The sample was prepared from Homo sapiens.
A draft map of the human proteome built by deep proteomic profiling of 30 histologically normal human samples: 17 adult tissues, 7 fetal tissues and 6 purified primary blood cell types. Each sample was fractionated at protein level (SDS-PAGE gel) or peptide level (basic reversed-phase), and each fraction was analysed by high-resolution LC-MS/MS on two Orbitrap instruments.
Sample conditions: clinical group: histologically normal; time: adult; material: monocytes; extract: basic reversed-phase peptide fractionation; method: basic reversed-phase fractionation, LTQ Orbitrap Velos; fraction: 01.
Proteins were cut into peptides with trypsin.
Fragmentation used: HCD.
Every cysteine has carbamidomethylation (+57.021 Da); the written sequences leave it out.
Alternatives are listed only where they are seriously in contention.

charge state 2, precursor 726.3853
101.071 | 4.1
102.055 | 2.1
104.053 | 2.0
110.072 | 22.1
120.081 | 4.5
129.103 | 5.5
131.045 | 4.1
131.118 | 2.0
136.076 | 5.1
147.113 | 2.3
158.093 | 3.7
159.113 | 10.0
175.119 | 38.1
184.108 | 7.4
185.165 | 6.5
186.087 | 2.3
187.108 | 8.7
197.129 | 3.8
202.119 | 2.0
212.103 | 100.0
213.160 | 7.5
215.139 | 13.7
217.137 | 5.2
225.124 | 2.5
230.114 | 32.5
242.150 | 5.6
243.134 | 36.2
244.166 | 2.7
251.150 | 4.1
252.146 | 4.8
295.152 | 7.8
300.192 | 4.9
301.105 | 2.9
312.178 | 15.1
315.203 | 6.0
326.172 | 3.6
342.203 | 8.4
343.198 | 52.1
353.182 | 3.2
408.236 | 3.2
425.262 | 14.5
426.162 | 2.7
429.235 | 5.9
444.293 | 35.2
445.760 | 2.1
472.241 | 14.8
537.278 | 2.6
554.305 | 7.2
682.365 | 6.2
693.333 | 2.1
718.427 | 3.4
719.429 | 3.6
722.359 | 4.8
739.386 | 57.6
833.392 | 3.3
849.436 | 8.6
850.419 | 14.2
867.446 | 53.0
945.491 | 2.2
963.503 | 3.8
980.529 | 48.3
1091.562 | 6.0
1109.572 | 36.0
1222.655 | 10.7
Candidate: (carb)-SVLEIQGQELHR
Est. probability: 99%
Formula: C61H102N20O21
Calculated monoisotopic mass: 1450.7528 Da
Error: +2.2 ppm
Neutral mass: 1450.756 Da
Residues the ladder does not order: none
Peak annotations: 175.119 = y1, 312.178 = y2, 425.262 = y3, 554.305 = y4, 682.365 = y5, 739.386 = y6, 867.446 = y7, 980.529 = y8, 1109.572 = y9, 1222.655 = y10, 131.045 = b1, 230.114 = b2, 343.198 = b3, 472.241 = b4, 158.093 = y1-NH3, 295.152 = y2-NH3, 408.236 = y3-NH3, 537.278 = y4-NH3, 722.359 = y6-NH3, 849.436 = y7-H2O, 850.419 = y7-NH3, 963.503 = y8-NH3, 1091.562 = y9-H2O, 212.103 = b2-H2O, 202.119 = a2, 315.203 = a3, 185.165 = int VL-CO, 186.087 = int QG, 213.160 = int VL, 215.139 = int LE-CO, 225.124 = int LE-H2O, 242.150 = int IQ, 243.134 = int LE, 251.150 = int LH, 342.203 = int VLE, 101.071 = imm Q, 102.055 = imm E, 110.072 = imm H